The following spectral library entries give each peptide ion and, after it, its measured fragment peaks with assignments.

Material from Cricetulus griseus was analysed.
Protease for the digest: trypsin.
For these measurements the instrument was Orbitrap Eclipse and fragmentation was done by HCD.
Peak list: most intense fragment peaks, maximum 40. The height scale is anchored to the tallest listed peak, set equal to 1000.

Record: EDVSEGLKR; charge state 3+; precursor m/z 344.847
```text
mz:110.071, intensity:710
mz:120.080, intensity:762
mz:129.102, intensity:1000
mz:130.086, intensity:281
mz:136.076, intensity:519
mz:147.112, intensity:530
mz:158.092, intensity:173, ion:y1-NH3
mz:159.112, intensity:150
mz:173.128, intensity:243
mz:175.119, intensity:591, ion:y1
mz:181.061, intensity:287
mz:181.096, intensity:167
mz:187.107, intensity:249
mz:189.088, intensity:233
mz:197.129, intensity:135
mz:199.072, intensity:242
mz:199.180, intensity:247
mz:201.105, intensity:291
mz:213.645, intensity:213
mz:217.082, intensity:252, ion:a2
mz:223.108, intensity:150
mz:237.125, intensity:133
mz:237.162, intensity:139, ion:y4²⁺
mz:244.140, intensity:130
mz:246.155, intensity:341
mz:262.662, intensity:145
mz:280.132, intensity:129
mz:292.678, intensity:183, ion:y5-H2O²⁺
mz:313.175, intensity:223
mz:361.185, intensity:252
mz:394.735, intensity:324, ion:y7²⁺
mz:403.192, intensity:193
mz:417.247, intensity:131
mz:452.245, intensity:153, ion:y8²⁺
mz:454.277, intensity:126
mz:461.234, intensity:168
mz:473.319, intensity:384, ion:y4
mz:488.284, intensity:138
mz:602.360, intensity:147, ion:y5
mz:689.396, intensity:248, ion:y6
```
Conf.: 99%

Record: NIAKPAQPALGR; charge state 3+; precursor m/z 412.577
```text
mz:129.102, intensity:661
mz:130.086, intensity:137
mz:141.102, intensity:151, ion:internal PA-CO
mz:147.112, intensity:214
mz:155.117, intensity:127
mz:157.133, intensity:203, ion:internal IA-CO
mz:159.091, intensity:113
mz:169.097, intensity:122, ion:internal PA
mz:170.060, intensity:114
mz:173.129, intensity:104
mz:175.119, intensity:108, ion:y1
mz:183.112, intensity:138
mz:185.128, intensity:181, ion:internal IA
mz:200.139, intensity:837, ion:a2
mz:207.112, intensity:452
mz:221.103, intensity:128
mz:228.133, intensity:105, ion:b2
mz:234.144, intensity:86
mz:249.098, intensity:629
mz:257.161, intensity:274, ion:y5²⁺
mz:297.155, intensity:136, ion:internal PAQ
mz:320.195, intensity:119
mz:333.700, intensity:94
mz:345.226, intensity:144, ion:y3
mz:355.713, intensity:112
mz:380.191, intensity:105
mz:396.722, intensity:108, ion:y8-NH3²⁺
mz:403.250, intensity:92
mz:405.235, intensity:225, ion:y8²⁺
mz:416.262, intensity:181, ion:y4
mz:496.287, intensity:118, ion:y5-NH3
mz:513.313, intensity:1000, ion:y5
mz:523.301, intensity:99
mz:526.297, intensity:157
mz:564.313, intensity:103
mz:590.315, intensity:255
mz:624.346, intensity:86, ion:y6-NH3
mz:639.381, intensity:251
mz:710.421, intensity:289
mz:809.460, intensity:420, ion:y8
```
Conf.: 99%